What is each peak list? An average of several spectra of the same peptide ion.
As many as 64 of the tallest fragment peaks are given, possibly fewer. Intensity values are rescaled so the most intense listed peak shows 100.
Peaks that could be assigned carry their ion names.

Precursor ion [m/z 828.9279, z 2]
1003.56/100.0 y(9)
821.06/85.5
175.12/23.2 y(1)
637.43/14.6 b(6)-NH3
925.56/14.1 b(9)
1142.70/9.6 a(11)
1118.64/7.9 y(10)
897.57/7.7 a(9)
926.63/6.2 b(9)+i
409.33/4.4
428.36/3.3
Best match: RPITADSALMNPNTR (good, 90%)
Modified residues: none; Formula: C68H117N23O23S; Share of listed intensity explained: 66%; Cleavages seen: 4 of 14

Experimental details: Material from Zea mays was analysed. Spectra were acquired by HCD fragmentation. Fragment tolerance: 0.5 m/z.